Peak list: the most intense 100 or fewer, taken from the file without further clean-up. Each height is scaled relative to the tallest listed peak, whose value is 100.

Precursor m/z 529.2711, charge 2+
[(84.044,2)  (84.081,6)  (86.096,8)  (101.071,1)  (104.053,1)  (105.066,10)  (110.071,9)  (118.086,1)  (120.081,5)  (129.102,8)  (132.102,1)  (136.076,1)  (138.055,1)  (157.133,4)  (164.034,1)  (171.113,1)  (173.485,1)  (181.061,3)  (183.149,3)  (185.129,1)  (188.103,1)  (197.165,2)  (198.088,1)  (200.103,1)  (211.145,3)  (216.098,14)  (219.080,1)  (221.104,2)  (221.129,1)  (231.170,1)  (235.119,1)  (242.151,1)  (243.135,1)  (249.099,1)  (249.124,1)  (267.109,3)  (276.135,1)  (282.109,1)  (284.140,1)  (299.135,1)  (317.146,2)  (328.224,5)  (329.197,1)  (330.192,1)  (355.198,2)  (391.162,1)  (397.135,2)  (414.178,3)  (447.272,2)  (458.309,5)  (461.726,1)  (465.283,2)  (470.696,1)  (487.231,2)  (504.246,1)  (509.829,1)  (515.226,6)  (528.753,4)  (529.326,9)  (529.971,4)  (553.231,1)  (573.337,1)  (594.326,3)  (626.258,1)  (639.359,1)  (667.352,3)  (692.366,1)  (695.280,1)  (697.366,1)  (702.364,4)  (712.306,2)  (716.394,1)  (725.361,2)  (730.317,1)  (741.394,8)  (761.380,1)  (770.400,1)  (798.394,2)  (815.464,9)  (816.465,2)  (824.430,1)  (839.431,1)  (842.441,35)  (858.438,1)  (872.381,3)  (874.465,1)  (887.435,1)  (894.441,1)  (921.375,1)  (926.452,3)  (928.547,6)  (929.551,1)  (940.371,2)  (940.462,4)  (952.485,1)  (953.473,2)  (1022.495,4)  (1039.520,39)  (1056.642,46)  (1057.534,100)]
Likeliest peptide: SQTFEHPLV
Conf.: very high, 99%
Calculated monoisotopic mass: 1056.5240 Da
Backbone bonds with an ion: 7 of 8
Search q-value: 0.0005
Protein: E3 ubiquitin-protein ligase RLIM (RLIM, Q9NVW2)
Residues: 248-256
Protein's organism: Homo sapiens
Precursor neutral mass: 1056.528 Da
Residues the ladder does not order: S1-Q2
Peak assignments:
* 84.044 = immonium E-H2O
* 86.096 = immonium L/I
* 101.071 = immonium Q
* 110.071 = immonium H
* 118.086 = y(1)
* 120.081 = immonium F
* 188.103 = a(2)
* 198.088 = b(2)-H2O
* 216.098 = b(2)
* 231.170 = y(2)
* 299.135 = b(3)-H2O
* 317.146 = b(3)
* 328.224 = y(3)
* 414.178 = FEH internal
* 447.272 = y(4)-H2O
* 461.726 = b(8)-H2O²⁺
* 465.283 = y(4)
* 515.226 = TFEH internal
* 594.326 = y(5)
* 712.306 = b(6)-H2O
* 730.317 = b(6)
* 741.394 = y(6)
* 824.430 = y(7)-H2O
* 842.441 = y(7)
* 940.462 = b(8)
* 952.485 = y(8)-H2O
* 953.473 = y(8)-NH3
* 1057.534 = prec

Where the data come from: The biological source of the sample is Homo sapiens. Experimental condition: run type: fraction series; strain: SK-N-MC expressing HLA-A*02:01; material: cells; health: Ewing sarcoma; treatment: untreated; extract: HLA class I peptides (bb7.2 immunoprecipitation); fraction: 9. Protease: none. The peptides were measured on Orbitrap Fusion.